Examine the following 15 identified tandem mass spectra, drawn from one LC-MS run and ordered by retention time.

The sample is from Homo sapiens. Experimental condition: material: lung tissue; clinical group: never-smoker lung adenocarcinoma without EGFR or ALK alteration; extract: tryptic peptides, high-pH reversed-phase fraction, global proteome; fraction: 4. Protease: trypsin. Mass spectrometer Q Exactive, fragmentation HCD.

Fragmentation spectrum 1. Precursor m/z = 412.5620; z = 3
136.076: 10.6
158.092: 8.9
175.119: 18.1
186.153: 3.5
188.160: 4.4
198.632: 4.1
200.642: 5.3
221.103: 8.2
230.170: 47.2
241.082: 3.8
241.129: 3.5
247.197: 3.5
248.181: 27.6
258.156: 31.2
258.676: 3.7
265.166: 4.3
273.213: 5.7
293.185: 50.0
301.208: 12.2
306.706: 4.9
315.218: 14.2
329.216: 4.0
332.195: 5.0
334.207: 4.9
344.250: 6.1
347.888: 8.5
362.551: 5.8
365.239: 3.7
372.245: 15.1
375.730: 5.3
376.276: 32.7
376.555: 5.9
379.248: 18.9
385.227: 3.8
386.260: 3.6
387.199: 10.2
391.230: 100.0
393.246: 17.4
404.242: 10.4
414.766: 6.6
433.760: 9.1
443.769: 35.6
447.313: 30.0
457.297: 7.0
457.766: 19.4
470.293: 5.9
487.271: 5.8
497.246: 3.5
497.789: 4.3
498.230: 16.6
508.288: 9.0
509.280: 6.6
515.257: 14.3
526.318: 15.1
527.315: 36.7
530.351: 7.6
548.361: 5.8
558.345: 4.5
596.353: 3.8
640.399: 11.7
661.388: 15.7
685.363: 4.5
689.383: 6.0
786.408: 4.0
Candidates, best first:
  (tmt)-RTGIQEM(ox)R, probability 0.90
Labelled peaks:
- y1-NH3, 158.092
- y1, 175.119
- intact tag, 230.170
- y2-CH4SO, 258.156
- b4++, 329.216
- y3-CH4SO, 387.199
- precursor-CH4SO+++, 391.230
- b5++, 393.246
- b6++, 457.766
- b2-NH3, 470.293
- y4-CH4SO, 515.257
- b3-NH3, 527.315
- b4-NH3, 640.399
- y6-CH4SO, 685.363
- y7-CH4SO, 786.408

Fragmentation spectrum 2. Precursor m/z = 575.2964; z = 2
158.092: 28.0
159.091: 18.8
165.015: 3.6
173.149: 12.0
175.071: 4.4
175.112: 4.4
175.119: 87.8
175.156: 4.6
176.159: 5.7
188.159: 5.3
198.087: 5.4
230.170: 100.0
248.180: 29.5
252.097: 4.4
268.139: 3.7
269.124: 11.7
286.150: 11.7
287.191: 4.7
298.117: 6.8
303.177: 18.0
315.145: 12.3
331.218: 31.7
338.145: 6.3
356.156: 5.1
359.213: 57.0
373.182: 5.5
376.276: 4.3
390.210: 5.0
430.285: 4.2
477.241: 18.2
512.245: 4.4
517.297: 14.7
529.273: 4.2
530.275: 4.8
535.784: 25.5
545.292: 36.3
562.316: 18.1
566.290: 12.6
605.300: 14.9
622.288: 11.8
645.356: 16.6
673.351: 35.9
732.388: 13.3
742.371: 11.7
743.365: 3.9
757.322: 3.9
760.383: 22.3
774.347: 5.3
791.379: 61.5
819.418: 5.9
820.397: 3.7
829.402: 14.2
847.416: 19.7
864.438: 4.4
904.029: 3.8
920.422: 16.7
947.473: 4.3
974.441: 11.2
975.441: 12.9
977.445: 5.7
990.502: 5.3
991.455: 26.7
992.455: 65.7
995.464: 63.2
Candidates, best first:
  (tmt)-EWQSSQR, probability 0.99
Labelled peaks:
- y1-NH3, 158.092
- imm W, 159.091
- int SS, 175.071
- y1, 175.119
- intact tag, 230.170
- y2-NH3, 286.150
- y2, 303.177
- int WQ, 315.145
- a1, 331.218
- b1, 359.213
- y3-NH3, 373.182
- y3, 390.210
- y4, 477.241
- a2, 517.297
- b2, 545.292
- precursor-H2O++, 566.290
- y5, 605.300
- a3, 645.356
- b3, 673.351
- a4, 732.388
- b4-H2O, 742.371
- b4, 760.383
- y6-NH3, 774.347
- y6, 791.379
- a5, 819.418
- b5-H2O, 829.402
- b5, 847.416

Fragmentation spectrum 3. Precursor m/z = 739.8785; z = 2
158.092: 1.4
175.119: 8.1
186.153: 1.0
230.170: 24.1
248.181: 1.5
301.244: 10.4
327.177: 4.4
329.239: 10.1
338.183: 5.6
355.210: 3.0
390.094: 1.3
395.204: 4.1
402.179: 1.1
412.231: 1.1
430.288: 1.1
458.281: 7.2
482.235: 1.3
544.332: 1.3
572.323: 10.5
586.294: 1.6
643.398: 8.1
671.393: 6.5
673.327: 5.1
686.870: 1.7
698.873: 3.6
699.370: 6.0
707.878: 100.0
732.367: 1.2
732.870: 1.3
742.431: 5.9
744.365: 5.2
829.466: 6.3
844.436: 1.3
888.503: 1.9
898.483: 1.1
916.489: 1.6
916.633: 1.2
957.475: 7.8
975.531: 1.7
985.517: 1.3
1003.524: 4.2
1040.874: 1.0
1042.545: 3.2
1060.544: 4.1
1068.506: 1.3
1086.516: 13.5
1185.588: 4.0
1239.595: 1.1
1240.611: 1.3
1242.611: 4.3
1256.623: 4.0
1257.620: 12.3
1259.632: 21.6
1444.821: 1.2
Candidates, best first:
  (tmt)-VENVASSSGPM(ox)R, probability 0.99
Labelled peaks:
- y1-NH3, 158.092
- y1, 175.119
- intact tag, 230.170
- a1, 301.244
- b1, 329.239
- y3-CH4SO, 355.210
- y3-NH3, 402.179
- y4-CH4SO, 412.231
- a2, 430.288
- b2, 458.281
- a3, 544.332
- b3, 572.323
- y6-CH4SO, 586.294
- a4, 643.398
- b4, 671.393
- y7-CH4SO, 673.327
- precursor-CH4SO++, 707.878
- b5, 742.431
- y8-CH4SO, 744.365
- b6, 829.466
- a7, 888.503
- b7-H2O, 898.483
- b7, 916.489
- y10-CH4SO, 957.475
- a8, 975.531
- b8-H2O, 985.517
- b8, 1003.524
- b9-H2O, 1042.545
- b9, 1060.544
- y11-CH4SO, 1086.516

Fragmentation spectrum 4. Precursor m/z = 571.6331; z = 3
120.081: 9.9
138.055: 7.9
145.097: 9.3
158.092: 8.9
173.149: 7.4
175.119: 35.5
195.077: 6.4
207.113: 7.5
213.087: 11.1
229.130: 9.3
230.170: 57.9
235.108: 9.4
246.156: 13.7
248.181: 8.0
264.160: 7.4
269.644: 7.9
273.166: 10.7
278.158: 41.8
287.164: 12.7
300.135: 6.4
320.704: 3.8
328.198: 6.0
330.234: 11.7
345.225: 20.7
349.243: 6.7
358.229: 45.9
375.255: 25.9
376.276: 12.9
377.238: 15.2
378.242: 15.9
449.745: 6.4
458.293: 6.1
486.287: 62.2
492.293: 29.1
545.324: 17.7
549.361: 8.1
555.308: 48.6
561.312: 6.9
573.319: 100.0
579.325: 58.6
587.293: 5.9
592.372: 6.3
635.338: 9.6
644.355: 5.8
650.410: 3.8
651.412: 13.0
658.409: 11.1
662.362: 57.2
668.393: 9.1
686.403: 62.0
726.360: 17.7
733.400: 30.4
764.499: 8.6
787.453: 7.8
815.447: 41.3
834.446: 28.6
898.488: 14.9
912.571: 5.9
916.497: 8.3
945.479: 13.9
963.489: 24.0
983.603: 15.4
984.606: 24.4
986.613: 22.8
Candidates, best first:
  (tmt)-QQSLETAM(ox)SFVAR, probability 0.99
Labelled peaks:
- imm F, 120.081
- y1-NH3, 158.092
- y1, 175.119
- int SF-CO, 207.113
- y2-NH3, 229.130
- intact tag, 230.170
- int SF, 235.108
- y2, 246.156
- y3-NH3, 328.198
- a1, 330.234
- y3, 345.225
- b1, 358.229
- a2, 458.293
- b2, 486.287
- y4, 492.293
- a3, 545.324
- b3-H2O, 555.308
- y5-H2O, 561.312
- b3, 573.319
- y5, 579.325
- a4, 658.409
- y6-CH4SO, 662.362
- b4-H2O, 668.393
- b4, 686.403
- y6, 726.360
- y7-CH4SO, 733.400
- a5, 787.453
- b5, 815.447
- y8-CH4SO, 834.446
- b6-H2O, 898.488
- b6, 916.497
- y9-CH4SO, 963.489

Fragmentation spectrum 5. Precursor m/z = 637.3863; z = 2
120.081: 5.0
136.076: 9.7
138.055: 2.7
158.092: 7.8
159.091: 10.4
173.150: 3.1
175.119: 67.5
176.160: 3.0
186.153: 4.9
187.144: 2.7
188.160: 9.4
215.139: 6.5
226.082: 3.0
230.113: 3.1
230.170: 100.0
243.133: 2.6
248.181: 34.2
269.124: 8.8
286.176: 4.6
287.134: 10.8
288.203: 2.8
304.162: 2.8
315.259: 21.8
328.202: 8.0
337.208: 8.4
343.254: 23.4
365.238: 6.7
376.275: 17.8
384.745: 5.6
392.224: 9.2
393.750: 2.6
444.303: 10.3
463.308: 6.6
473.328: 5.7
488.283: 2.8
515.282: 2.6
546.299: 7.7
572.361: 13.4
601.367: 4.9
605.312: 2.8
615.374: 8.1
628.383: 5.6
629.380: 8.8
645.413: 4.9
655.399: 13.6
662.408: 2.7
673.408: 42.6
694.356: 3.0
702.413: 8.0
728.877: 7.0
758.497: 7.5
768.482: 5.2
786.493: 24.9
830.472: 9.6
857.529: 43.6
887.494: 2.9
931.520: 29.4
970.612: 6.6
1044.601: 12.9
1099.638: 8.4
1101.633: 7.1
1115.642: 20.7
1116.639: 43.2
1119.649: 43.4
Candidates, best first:
  (tmt)-LTQTLAIER, probability 0.99
Labelled peaks:
- y1-NH3, 158.092
- y1, 175.119
- int TL-CO, 187.144
- int TL, 215.139
- int TQ, 230.113
- intact tag, 230.170
- int IE, 243.133
- int TLA, 286.176
- y2-NH3, 287.134
- y2, 304.162
- a1, 315.259
- b1, 343.254
- b2, 444.303
- y4, 488.283
- b3, 572.361
- y5, 601.367
- precursor-H2O++, 628.383
- a4, 645.413
- b4-H2O, 655.399
- b4, 673.408
- y6, 702.413
- a5, 758.497
- b5-H2O, 768.482
- b5, 786.493
- y7, 830.472
- b6, 857.529
- y8, 931.520
- b7, 970.612

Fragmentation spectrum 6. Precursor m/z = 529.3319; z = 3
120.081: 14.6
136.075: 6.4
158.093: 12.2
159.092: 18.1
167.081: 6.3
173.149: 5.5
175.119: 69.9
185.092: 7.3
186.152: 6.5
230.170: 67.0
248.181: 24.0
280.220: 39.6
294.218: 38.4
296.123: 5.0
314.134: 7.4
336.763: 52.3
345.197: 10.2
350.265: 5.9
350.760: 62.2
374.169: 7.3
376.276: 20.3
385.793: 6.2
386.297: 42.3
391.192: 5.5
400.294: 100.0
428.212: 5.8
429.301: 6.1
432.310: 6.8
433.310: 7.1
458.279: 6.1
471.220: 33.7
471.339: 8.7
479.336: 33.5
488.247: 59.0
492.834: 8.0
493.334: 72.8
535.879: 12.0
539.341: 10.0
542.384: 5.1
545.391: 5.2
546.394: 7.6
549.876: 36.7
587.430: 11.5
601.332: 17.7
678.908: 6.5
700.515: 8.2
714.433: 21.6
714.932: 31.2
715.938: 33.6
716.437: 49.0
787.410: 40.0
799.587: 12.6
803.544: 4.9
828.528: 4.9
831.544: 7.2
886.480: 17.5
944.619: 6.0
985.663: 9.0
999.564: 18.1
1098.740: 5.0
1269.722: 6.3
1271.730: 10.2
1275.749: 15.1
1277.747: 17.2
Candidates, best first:
  (tmt)-K(tmt)LVWIPSER, probability 0.99
Labelled peaks:
- y1-NH3, 158.093
- imm W, 159.092
- int PS-H2O, 167.081
- y1, 175.119
- int PS, 185.092
- intact tag, 230.170
- b1++, 294.218
- int PSE-H2O, 296.123
- int PSE, 314.134
- b2++, 350.760
- y3-NH3, 374.169
- y3, 391.192
- b3++, 400.294
- y4-NH3, 471.220
- y4, 488.247
- b4++, 493.334
- b5++, 549.876
- b1, 587.430
- y5, 601.332
- b2, 700.515
- y6, 787.410
- b3, 799.587
- y7, 886.480
- b4, 985.663
- y8, 999.564
- b5, 1098.740

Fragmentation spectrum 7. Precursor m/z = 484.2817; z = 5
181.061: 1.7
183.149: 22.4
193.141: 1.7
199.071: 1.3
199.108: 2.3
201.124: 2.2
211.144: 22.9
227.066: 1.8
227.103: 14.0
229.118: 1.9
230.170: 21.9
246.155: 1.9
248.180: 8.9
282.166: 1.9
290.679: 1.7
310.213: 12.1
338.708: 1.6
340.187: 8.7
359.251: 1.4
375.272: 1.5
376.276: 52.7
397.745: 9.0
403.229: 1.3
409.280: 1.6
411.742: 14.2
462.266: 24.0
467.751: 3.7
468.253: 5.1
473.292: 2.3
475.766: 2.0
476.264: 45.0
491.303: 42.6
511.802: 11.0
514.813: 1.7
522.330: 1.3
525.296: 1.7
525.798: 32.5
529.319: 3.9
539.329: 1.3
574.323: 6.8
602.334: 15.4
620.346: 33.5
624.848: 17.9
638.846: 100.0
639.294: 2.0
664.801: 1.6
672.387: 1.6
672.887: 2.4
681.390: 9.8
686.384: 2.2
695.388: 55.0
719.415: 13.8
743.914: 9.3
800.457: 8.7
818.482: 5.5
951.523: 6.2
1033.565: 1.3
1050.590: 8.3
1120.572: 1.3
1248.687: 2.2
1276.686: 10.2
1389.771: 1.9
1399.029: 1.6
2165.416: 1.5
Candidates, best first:
  (tmt)-GHRIEEVPELPLVVEDK(tmt), probability 0.99
Labelled peaks:
- int LP-CO, 183.149
- int PE-CO, 199.108
- int EV-CO, 201.124
- int LP, 211.144
- int PE, 227.103
- int EV, 229.118
- intact tag, 230.170
- y2++, 246.155
- b3-NH3++, 282.166
- b3++, 290.679
- int PLV, 310.213
- b4-NH3++, 338.708
- int PEL, 340.187
- y1-NH3, 359.251
- y1, 376.276
- b5-NH3++, 403.229
- int PLVV, 409.280
- b5++, 411.742
- b6-NH3++, 467.751
- y2-H2O, 473.292
- b6++, 476.264
- y2, 491.303
- y7++, 514.813
- b7++, 525.798
- b8++, 574.323
- y3-H2O, 602.334
- y3, 620.346
- b9++, 638.846
- b10-H2O++, 686.384
- b10++, 695.388
- y4, 719.415
- b11++, 743.914
- b12++, 800.457
- y5, 818.482
- b6, 951.523
- b7-NH3, 1033.565
- b7, 1050.590
- a9, 1248.687
- b9, 1276.686
- b10, 1389.771

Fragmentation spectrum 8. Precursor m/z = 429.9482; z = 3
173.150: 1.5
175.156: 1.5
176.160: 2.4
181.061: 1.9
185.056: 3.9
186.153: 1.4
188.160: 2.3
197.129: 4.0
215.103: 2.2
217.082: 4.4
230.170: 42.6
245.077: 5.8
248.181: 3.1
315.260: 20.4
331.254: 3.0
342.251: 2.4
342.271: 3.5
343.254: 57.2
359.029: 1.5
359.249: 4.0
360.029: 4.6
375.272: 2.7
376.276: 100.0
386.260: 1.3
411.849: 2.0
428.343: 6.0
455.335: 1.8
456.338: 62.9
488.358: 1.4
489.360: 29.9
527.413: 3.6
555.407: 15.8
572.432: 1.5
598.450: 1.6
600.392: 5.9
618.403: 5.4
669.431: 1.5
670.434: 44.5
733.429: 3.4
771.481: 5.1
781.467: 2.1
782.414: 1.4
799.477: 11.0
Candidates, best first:
  (tmt)-IIVDELK(tmt), probability 0.99
Labelled peaks:
- int VD, 215.103
- int DE-CO, 217.082
- intact tag, 230.170
- int DE, 245.077
- a1, 315.260
- b1, 343.254
- y1-NH3, 359.249
- y1, 376.276
- a2, 428.343
- b2, 456.338
- y2, 489.360
- a3, 527.413
- b3, 555.407
- y3-H2O, 600.392
- y3, 618.403
- b4, 670.434
- y4, 733.429
- a5, 771.481
- b5-H2O, 781.467
- b5, 799.477

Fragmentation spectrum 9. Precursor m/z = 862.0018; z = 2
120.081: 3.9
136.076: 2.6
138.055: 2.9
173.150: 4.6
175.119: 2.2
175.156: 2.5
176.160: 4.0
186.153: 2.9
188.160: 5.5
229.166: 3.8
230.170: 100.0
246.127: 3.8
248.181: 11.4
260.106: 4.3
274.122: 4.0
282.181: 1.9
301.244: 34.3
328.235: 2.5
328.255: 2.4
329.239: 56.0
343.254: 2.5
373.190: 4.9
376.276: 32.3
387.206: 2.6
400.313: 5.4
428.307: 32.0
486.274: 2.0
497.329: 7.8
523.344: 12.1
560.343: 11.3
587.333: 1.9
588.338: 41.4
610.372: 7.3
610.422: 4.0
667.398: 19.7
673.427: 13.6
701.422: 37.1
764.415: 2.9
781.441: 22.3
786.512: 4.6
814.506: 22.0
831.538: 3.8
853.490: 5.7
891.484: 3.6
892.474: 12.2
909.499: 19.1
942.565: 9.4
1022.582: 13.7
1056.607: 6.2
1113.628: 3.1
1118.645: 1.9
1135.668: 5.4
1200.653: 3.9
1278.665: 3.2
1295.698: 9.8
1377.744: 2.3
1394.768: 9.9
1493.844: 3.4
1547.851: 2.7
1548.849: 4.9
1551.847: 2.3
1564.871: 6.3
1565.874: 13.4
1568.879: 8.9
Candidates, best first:
  (tmt)-VVC(cam)LIQNGSFK(tmt), probability 0.99
Labelled peaks:
- imm F, 120.081
- intact tag, 230.170
- int C(cam)L-CO, 246.127
- int VC(cam), 260.106
- int C(cam)L, 274.122
- a1, 301.244
- b1, 329.239
- int VC(cam)L, 373.190
- y1, 376.276
- int C(cam)LI, 387.206
- a2, 400.313
- b2, 428.307
- int VC(cam)LI, 486.274
- y2, 523.344
- a3, 560.343
- b3, 588.338
- y3, 610.372
- y4, 667.398
- a4, 673.427
- b4, 701.422
- y5-NH3, 764.415
- y5, 781.441
- a5, 786.512
- b5, 814.506
- precursor-NH3++, 853.490
- y6-H2O, 891.484
- y6-NH3, 892.474
- y6, 909.499
- b6, 942.565
- y7, 1022.582
- b7, 1056.607
- b8, 1113.628
- y8-NH3, 1118.645
- y8, 1135.668
- b9, 1200.653
- y9-NH3, 1278.665
- y9, 1295.698
- y10-NH3, 1377.744
- y10, 1394.768

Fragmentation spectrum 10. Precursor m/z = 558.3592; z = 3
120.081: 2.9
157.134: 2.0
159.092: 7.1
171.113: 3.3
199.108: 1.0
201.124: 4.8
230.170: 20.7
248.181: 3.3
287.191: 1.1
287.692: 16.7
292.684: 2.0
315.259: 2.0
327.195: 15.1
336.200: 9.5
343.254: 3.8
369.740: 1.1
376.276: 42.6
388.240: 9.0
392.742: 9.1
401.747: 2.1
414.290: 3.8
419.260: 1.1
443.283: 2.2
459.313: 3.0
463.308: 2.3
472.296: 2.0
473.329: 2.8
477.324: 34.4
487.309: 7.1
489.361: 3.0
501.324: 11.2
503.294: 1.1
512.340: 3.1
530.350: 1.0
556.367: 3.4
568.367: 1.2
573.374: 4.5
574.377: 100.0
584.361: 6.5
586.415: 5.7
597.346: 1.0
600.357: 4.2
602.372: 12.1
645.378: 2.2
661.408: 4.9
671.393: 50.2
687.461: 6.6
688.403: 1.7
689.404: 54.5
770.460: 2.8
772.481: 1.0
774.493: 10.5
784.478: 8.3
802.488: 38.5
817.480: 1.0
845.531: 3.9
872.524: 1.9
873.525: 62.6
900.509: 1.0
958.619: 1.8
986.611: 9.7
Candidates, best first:
  (tmt)-GTLTSLALLPTK(tmt), probability 0.99
Labelled peaks:
- int PT-CO, 171.113
- int PT, 199.108
- int SL, 201.124
- intact tag, 230.170
- b1, 287.191
- y3++, 287.692
- y1, 376.276
- b2, 388.240
- y2-H2O, 459.313
- a3, 473.329
- y2, 477.324
- b3, 501.324
- y3-H2O, 556.367
- y3, 574.377
- b4-H2O, 584.361
- b4, 602.372
- a5, 661.408
- b5-H2O, 671.393
- y4, 687.461
- b5, 689.404
- a6, 774.493
- b6-H2O, 784.478
- b6, 802.488
- a7, 845.531
- b7, 873.525
- a8, 958.619
- b8, 986.611

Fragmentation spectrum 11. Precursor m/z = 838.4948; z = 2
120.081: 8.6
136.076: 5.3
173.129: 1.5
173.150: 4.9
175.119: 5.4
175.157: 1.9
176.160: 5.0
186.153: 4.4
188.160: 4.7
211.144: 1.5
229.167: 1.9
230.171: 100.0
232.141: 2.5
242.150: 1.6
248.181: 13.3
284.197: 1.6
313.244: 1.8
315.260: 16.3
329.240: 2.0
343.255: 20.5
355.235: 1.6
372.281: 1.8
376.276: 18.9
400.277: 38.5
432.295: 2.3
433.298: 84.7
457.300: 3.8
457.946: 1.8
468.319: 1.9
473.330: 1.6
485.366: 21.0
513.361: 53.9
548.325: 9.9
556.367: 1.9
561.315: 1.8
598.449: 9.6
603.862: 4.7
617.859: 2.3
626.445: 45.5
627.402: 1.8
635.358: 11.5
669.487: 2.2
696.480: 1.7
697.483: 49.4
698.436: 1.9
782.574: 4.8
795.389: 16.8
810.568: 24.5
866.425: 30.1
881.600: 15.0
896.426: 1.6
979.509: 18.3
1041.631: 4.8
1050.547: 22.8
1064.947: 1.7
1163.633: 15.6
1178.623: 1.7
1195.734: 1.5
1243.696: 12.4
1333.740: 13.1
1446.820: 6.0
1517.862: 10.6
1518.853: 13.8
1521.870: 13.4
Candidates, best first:
  (tmt)-LGLLALAC(cam)SDGK(tmt), probability 0.99
Labelled peaks:
- intact tag, 230.171
- int GLL, 284.197
- a1, 315.260
- b1, 343.255
- int GLLA, 355.235
- a2, 372.281
- y1, 376.276
- b2, 400.277
- y2, 433.298
- a3, 485.366
- b3, 513.361
- y3, 548.325
- a4, 598.449
- b4, 626.445
- y4, 635.358
- a5, 669.487
- b5, 697.483
- a6, 782.574
- y5, 795.389
- b6, 810.568
- y6, 866.425
- b7, 881.600
- y7, 979.509
- b8, 1041.631
- y8, 1050.547
- y9, 1163.633
- b10, 1243.696
- y11, 1333.740

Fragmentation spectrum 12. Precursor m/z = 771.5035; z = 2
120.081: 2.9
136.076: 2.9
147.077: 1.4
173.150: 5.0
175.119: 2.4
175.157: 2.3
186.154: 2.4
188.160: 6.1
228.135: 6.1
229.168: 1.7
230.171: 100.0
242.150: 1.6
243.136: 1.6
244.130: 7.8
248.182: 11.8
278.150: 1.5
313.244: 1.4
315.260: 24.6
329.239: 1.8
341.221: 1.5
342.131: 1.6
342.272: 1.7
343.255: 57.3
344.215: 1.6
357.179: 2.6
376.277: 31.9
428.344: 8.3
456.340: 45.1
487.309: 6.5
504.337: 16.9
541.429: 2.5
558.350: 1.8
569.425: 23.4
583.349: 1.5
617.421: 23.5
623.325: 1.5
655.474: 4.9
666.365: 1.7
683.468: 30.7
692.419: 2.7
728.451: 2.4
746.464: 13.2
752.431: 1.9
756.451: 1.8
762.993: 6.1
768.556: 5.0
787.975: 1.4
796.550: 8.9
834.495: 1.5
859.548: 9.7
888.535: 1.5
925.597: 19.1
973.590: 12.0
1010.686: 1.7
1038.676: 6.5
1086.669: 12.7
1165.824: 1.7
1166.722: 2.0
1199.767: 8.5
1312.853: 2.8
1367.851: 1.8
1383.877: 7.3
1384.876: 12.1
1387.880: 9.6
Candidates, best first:
  (tmt)-LLLNLELQK(tmt), probability 0.99
Labelled peaks:
- int LN, 228.135
- intact tag, 230.171
- int LQ, 242.150
- int LE, 243.136
- a1, 315.260
- int LLN, 341.221
- b1, 343.255
- int NLE, 357.179
- y1, 376.277
- a2, 428.344
- b2, 456.340
- y2-NH3, 487.309
- y2, 504.337
- a3, 541.429
- b3, 569.425
- y3, 617.421
- a4, 655.474
- b4, 683.468
- y4-H2O, 728.451
- y4, 746.464
- precursor-NH3++, 762.993
- a5, 768.556
- b5, 796.550
- y5, 859.548
- b6, 925.597
- y6, 973.590
- a7, 1010.686
- b7, 1038.676
- y7, 1086.669
- y8, 1199.767

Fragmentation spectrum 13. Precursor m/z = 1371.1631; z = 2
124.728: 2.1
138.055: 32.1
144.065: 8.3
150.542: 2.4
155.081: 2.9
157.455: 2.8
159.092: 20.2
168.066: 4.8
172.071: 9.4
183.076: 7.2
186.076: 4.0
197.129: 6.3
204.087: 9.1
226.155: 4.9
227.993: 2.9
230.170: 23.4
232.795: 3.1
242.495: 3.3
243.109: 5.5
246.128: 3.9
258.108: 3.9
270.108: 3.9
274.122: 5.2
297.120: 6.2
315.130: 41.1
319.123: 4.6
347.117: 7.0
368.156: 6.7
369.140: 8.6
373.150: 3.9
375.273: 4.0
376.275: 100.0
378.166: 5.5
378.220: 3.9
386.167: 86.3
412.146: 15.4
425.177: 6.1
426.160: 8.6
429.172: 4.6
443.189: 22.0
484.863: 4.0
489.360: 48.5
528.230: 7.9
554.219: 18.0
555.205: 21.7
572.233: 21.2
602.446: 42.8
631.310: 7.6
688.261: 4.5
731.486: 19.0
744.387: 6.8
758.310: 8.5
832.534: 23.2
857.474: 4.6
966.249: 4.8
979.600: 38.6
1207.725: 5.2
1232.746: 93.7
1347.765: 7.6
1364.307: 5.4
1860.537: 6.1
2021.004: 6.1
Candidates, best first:
  (ac)-TGNAGEWC(cam)LM(ox)ESDPGVFTELIK(tmt), probability 0.90
Labelled peaks:
- b1, 144.065
- int PG, 155.081
- imm W, 159.092
- int GN, 172.071
- b2-H2O, 183.076
- intact tag, 230.170
- int GNA, 243.109
- int C(cam)L-CO, 246.128
- int AGE, 258.108
- int DPG, 270.108
- int C(cam)L, 274.122
- b3-H2O, 297.120
- b3, 315.130
- int WC(cam)-CO, 319.123
- int WC(cam), 347.117
- b4-H2O, 368.156
- b4-NH3, 369.140
- int GEW, 373.150
- y1, 376.275
- int FTE, 378.166
- b4, 386.167
- b5-H2O, 425.177
- b5-NH3, 426.160
- b5, 443.189
- y2, 489.360
- b6-H2O, 554.219
- b6-NH3, 555.205
- b6, 572.233
- y3, 602.446
- int PGVFTE, 631.310
- y4, 731.486
- b7, 758.310
- y5, 832.534
- y6, 979.600
- y9, 1232.746
- y10, 1347.765

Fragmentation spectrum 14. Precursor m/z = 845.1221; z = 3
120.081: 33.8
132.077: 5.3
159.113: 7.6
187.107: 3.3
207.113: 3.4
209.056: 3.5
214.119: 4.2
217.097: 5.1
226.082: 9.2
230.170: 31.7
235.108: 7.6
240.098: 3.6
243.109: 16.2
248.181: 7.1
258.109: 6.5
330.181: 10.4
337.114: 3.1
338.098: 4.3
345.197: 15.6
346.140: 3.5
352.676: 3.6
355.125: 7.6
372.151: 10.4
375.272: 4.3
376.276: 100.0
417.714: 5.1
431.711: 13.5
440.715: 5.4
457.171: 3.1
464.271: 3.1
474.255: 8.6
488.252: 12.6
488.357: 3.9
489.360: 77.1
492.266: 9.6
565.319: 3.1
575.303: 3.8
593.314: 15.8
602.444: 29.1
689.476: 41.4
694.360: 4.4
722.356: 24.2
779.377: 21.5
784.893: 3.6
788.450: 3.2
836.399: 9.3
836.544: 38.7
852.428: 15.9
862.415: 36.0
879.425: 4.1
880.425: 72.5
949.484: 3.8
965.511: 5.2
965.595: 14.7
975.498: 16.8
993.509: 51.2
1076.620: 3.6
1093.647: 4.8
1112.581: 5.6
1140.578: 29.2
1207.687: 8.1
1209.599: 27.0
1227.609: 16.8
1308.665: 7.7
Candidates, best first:
  (tmt)-DFTEGTLFSVNQEFSLIK(tmt), probability 0.99
Labelled peaks:
- imm F, 120.081
- int SV-CO, 159.113
- int SV, 187.107
- int FS-CO, 207.113
- int VN, 214.119
- int FS-H2O, 217.097
- intact tag, 230.170
- int FS, 235.108
- int QE-H2O, 240.098
- int NQ, 243.109
- int QE, 258.109
- b1, 345.197
- int NQE, 372.151
- y1, 376.276
- a2, 464.271
- b2-H2O, 474.255
- y2, 489.360
- b2, 492.266
- a3, 565.319
- b3-H2O, 575.303
- b3, 593.314
- y3, 602.444
- y4, 689.476
- a4, 694.360
- b4, 722.356
- b5, 779.377
- y5, 836.544
- a6, 852.428
- b6-H2O, 862.415
- b6, 880.425
- a7, 965.511
- y6, 965.595
- b7-H2O, 975.498
- b7, 993.509
- y7-NH3, 1076.620
- y7, 1093.647
- a8, 1112.581
- b8, 1140.578
- y8, 1207.687
- b9-H2O, 1209.599
- b9, 1227.609
- b10-H2O, 1308.665

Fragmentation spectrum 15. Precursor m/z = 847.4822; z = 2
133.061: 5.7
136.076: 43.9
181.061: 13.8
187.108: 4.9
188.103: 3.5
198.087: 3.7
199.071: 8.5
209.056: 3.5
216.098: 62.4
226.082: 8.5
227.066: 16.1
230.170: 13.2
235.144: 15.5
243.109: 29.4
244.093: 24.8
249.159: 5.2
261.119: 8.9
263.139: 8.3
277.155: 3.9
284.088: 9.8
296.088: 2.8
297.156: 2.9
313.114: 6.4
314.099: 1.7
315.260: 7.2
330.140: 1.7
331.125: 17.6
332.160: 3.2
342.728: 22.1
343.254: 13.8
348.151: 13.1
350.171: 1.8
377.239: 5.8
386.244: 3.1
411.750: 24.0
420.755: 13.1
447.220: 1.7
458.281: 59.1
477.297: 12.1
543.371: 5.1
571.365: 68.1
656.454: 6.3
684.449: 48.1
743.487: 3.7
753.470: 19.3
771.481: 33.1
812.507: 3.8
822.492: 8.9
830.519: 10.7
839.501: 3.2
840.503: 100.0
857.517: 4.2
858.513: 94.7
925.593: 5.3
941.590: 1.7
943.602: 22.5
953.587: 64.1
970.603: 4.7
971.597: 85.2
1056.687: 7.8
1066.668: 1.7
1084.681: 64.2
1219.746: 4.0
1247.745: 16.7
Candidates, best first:
  (tmt)-IDLLSSLIYVSQN, probability 0.99
Labelled peaks:
- y1, 133.061
- imm Y, 136.076
- int VS, 187.108
- int SQ-CO, 188.103
- int SQ-H2O, 198.087
- int SQ, 216.098
- intact tag, 230.170
- int YV-CO, 235.144
- y2-H2O, 243.109
- y2-NH3, 244.093
- int IY-CO, 249.159
- y2, 261.119
- int YV, 263.139
- int IY, 277.155
- a1, 315.260
- y3-H2O, 330.140
- y3-NH3, 331.125
- int YVS-H2O, 332.160
- b1, 343.254
- y3, 348.151
- int YVS, 350.171
- y4, 447.220
- b2, 458.281
- a3, 543.371
- b3, 571.365
- a4, 656.454
- b4, 684.449
- a5, 743.487
- b5-H2O, 753.470
- b5, 771.481
- a6, 830.519
- b6-H2O, 840.503
- b6, 858.513
- a7, 943.602
- b7-H2O, 953.587
- b7, 971.597
- a8, 1056.687
- b8-H2O, 1066.668
- b8, 1084.681
- a9, 1219.746
- b9, 1247.745